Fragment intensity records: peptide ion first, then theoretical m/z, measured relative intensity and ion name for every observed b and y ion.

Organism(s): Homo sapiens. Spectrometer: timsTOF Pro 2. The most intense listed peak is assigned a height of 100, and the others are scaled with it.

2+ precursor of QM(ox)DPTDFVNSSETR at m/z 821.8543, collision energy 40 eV
492.241   100 = y4 / 939.453   84 = y8 / 1054.480   75 = y9
579.273   55 = y5 / 693.316   41 = y6 / 950.392   33 = b8
792.385   25 = y7 / 1367.607   25 = y12

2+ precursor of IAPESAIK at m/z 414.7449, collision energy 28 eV
644.361   100 = y6 / 498.256   47 = b5 / 547.309   35 = y5
715.398   32 = y7 / 418.266   20 = y4 / 569.293   14 = b6

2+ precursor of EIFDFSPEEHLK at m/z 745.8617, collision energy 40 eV
752.394   100 = y6 / 839.426   60 = y7 / 1248.589   60 = y10
243.134   38 = b2 / 505.229   38 = b4 / 1231.527   28 = b10
397.256   24 = y3 / 526.298   23 = y4 / 1101.521   19 = y9
986.494   15 = y8 / 739.330   10 = b6

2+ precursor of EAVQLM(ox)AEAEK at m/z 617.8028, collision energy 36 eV
347.193   100 = y3 / 694.308   94 = y6 / 807.392   91 = y7
888.413   82 = b8 / 276.155   80 = y2 / 935.450   71 = y8
428.214   67 = b4 / 547.272   62 = y5 / 541.298   59 = b5
476.235   44 = y4 / 1034.519   21 = y9 / 759.371   19 = b7

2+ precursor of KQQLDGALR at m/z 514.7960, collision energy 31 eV
531.289   100 = y5 / 613.330   81 = b5 / 772.431   62 = y7
644.373   43 = y6 / 385.219   37 = b3 / 416.262   30 = y4
900.490   30 = y8 / 741.389   26 = b7

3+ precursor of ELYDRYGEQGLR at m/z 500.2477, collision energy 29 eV
628.805   100 = y10(2+) / 547.273   36 = y9(2+) / 473.283   29 = y4
685.347   22 = y11(2+) / 822.410   19 = y7 / 345.224   18 = y3
659.347   18 = y6 / 1026.453   17 = b8 / 489.759   17 = y8(2+)
602.326   17 = y5 / 288.203   13 = y2

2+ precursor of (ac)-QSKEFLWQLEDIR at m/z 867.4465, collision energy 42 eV
662.314   100 = b5 / 403.230   66 = y3 / 961.478   54 = b7
532.273   51 = y4 / 959.495   49 = y7 / 1202.620   45 = b9
775.398   35 = b6 / 1072.579   32 = y8 / 645.357   27 = y5
1089.536   20 = b8 / 1348.690   19 = y10 / 1559.774   17 = b12
1563.817   5 = y12

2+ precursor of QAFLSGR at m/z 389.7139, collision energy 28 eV
579.325   100 = y5 / 232.140   73 = y2 / 432.257   72 = y4
319.172   63 = y3 / 650.362   31 = y6